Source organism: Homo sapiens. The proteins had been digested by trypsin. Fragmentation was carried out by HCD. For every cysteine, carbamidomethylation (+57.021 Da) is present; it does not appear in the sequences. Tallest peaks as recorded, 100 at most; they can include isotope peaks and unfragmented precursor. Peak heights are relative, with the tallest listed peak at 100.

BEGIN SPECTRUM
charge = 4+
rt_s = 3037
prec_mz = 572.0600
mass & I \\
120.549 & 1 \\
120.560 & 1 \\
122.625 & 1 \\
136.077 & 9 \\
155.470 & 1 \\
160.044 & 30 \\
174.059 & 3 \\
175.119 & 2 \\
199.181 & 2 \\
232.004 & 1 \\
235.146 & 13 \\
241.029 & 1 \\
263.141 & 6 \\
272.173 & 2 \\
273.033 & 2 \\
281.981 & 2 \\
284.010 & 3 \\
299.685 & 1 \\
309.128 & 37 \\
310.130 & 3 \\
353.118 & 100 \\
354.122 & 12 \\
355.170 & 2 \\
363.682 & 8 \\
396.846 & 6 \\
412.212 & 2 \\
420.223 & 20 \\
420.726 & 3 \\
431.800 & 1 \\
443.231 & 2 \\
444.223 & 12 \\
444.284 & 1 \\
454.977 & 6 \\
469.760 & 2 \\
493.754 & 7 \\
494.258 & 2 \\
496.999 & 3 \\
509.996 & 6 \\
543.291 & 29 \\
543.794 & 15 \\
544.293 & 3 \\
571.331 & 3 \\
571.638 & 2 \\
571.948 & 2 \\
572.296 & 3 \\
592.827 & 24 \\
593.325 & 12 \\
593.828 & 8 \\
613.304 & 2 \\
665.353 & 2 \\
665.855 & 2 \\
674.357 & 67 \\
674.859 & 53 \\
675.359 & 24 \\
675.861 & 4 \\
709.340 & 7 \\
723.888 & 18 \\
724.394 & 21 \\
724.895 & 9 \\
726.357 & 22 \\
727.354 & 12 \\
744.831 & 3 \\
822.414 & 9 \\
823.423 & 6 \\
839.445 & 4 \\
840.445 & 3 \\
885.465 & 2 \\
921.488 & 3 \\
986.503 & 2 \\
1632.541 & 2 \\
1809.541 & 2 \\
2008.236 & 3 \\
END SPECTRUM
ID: QQQLNNLVYVVTNQAKPGDR
Estimated confidence: fairly high
Formula: C98H161N31O32
Error: +8.1 ppm
Protein match: Glutathione S-transferase C-terminal domain-containing protein (GSTCD, Q8NEC7)
Residues: 425-444
Taxon: Homo sapiens
Stretches of unproven order: Q1-N6, N13-K16, P17-D19
Fragment matches: 136.08 = imm. Y; 175.12 = y(1); 235.15 = internal VY-CO; 263.14 = internal VY; 443.23 = y(8)^2+; 444.22 = y(4); 493.75 = y(9)^2+; 494.26 = y(9)^2+ isotope; 543.29 = y(10)^2+; 543.79 = y(10)^2+ isotope; 544.29 = y(10)^2+ 2nd isotope; 592.83 = y(11)^2+; 593.33 = y(11)^2+ isotope; 593.83 = y(11)^2+ 2nd isotope; 665.35 = y(12)-H2O^2+; 665.86 = y(12)-NH3^2+; 674.36 = y(12)^2+; 674.86 = y(12)^2+ isotope; 675.36 = y(12)^2+ 2nd isotope; 675.86 = y(12)^2+ 3rd isotope; 709.34 = b(6)-NH3; 723.89 = y(13)^2+; 724.39 = y(13)^2+ isotope; 724.90 = y(13)^2+ 2nd isotope; 726.36 = b(6); 727.35 = b(6) isotope; 822.41 = b(7)-NH3; 823.42 = b(7)-NH3 isotope; 839.45 = b(7); 840.45 = b(7) isotope; 885.47 = y(8); 921.49 = b(16)^2+; 986.50 = y(9)